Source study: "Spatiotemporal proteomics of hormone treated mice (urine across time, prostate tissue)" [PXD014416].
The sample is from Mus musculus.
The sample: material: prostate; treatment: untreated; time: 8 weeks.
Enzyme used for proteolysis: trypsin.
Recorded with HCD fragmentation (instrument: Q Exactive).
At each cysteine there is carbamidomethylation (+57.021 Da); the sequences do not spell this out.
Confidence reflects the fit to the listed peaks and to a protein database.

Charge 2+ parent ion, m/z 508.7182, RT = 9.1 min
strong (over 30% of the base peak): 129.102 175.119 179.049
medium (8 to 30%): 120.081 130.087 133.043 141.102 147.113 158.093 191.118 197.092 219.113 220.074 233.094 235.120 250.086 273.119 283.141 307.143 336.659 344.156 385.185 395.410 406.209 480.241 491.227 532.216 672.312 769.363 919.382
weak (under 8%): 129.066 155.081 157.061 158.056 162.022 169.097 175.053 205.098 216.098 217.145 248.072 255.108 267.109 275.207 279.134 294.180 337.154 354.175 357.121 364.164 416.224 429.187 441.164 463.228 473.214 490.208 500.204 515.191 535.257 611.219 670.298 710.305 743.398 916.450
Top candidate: CSPHEVCK
Confidence: 99%
Not ruled out: none in contention
Modifications: only the fixed ones
Monoisotopic mass: 1015.4215 Da
Mass error: +0.3 ppm
Bond coverage: 6 of 7
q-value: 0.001
Protein: Mucin-2 (Fcgbpl1, E9PVG8)
Organism: Mus musculus
Neutral mass: 1015.422 Da
Specificity: one end was not made by the enzyme
Annotation: 129.102 = y1-H2O, 130.087 = y1-NH3, 133.043 = a1, 147.113 = y1, 220.074 = a2, 248.072 = b2, 307.143 = y2, 336.659 = y5(2+), 364.164 = int PHE, 385.185 = y6(2+), 406.209 = y3, 463.228 = int PHEV, 500.204 = precursor-NH3(2+), 535.257 = y4, 611.219 = b5, 672.312 = y5, 710.305 = b6, 769.363 = y6